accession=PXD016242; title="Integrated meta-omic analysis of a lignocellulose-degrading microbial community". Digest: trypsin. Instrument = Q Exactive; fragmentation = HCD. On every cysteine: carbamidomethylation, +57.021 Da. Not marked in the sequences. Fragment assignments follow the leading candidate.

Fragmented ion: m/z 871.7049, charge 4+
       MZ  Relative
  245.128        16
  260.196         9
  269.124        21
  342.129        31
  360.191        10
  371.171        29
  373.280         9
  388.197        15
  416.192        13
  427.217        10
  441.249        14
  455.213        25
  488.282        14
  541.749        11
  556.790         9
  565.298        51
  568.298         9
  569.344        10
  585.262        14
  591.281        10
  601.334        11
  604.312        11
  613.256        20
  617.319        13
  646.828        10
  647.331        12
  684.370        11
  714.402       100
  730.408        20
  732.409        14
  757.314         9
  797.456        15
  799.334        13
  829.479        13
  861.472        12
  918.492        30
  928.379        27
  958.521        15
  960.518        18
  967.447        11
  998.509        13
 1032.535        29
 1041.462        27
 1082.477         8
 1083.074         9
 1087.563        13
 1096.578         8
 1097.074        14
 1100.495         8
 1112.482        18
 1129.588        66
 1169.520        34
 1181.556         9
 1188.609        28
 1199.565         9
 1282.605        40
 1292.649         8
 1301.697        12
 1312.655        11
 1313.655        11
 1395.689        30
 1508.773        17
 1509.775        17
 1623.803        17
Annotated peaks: 260.196 y2 +IK, 373.280 y3 +I, 714.402 y6 +PED, 861.472 y7 +F, 918.492 y8 +G, 1032.535 y9 +N, 1129.588 y10 +P, 565.298 y10(2+), 1292.649 y11 +Y, 646.828 y11(2+), 613.256 b6, 799.334 b7 +W, 928.379 b8 +E, 1041.462 b9 +I, 1169.520 b11 +AG, 585.262 b11(2+), 1282.605 b12 +L, 1395.689 b13 +I, 1508.773 b14 +L, 1623.803 b15 +D, 998.509 b18(2+) +KPF, 1096.578 b20(2+) +PV, 1087.563 b20-18(2+), 245.128 int(PF), 269.124 int(PNG), 342.129 int(PED), 360.191 int(PVY), 416.192 int(PNGF), 441.249 int(PFPV), 455.213 int(PEDI), 568.298 int(PEDII), 604.312 int(PFPVY), 647.331 y11(2+) iso1, 1097.074 b20(2+) iso1, 1509.775 b14 iso1
Best match: DTTTGHWEIAGLILDKPFPVYPNGFPEDIIK (confident)
Modifications: none
Mass error: +4.1 ppm
Bond coverage: 18 of 30
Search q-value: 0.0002
From protein: Phosphopentomutase (deoB, A3DD83)
Precursor neutral mass: 3482.790 Da
Likely also present: VVHGGEEFTGSVLITEEVIEALER (3+), giving 488.282 y4, 730.408 y6, 829.479 y7, 958.521 y8, 1100.495 b11, 1188.609 y10, 1199.565 b12, 1301.697 y11, 1312.655 b13